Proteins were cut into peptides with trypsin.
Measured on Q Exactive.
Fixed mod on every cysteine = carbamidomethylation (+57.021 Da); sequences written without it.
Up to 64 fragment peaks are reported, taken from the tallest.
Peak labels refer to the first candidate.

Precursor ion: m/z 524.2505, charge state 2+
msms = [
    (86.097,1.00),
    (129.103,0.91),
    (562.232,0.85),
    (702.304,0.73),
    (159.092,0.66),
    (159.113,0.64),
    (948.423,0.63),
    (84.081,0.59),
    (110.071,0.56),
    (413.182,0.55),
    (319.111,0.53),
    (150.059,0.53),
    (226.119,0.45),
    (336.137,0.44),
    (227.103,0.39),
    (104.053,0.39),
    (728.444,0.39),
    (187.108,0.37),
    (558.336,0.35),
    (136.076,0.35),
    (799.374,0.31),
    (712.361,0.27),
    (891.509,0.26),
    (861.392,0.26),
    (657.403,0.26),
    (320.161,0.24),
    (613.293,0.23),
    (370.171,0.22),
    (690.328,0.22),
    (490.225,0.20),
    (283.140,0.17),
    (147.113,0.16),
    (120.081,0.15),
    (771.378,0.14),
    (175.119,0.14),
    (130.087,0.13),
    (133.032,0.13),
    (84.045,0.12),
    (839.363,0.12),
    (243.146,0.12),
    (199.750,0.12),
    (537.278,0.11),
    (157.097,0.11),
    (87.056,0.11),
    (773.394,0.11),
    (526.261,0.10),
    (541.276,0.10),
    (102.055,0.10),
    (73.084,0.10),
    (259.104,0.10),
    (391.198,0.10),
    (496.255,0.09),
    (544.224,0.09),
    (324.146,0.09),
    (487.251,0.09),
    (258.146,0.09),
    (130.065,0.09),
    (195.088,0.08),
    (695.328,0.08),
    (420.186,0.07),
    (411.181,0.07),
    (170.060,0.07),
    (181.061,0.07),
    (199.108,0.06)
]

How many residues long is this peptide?
Its length is 9 residues.

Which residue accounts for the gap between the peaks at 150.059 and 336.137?
The gap comes to 186.078. The residue that fits is tryptophan (W), residue mass 186.079.

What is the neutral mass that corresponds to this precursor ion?
1046.486 Da, obtained as 2 × (m/z − 1.00728).

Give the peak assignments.
y1 +M (150.059) | y2 +W (336.137) | y4 +PE (562.232) | y5 +K (690.328) | y7 +GN (861.392) | y8 +S (948.423) | b2 +VS (187.108) | b7 (712.361) | y4-H2O (544.224) | b3-H2O (226.119) | a2 (159.113) | internal SGN (259.104) | internal PEW (413.182) | internal KPEW (541.276) | imm E-H2O (84.045) | imm K-NH3 (84.081) | imm N (87.056) | imm E (102.055) | imm M (104.053) | imm W (159.092)

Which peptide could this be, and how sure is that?
VSGNKPEWM
Assignment confidence: almost certain

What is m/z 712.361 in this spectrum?
The peak at m/z 712.361 is b7: the first 7 residues (VSGNKPE), charge 1+.

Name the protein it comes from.
DNA-directed RNA polymerase subunit beta' (rpoC, A0AAE6M8H3, Treponema phagedenis), residues 218 to 226.

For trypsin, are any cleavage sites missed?
No.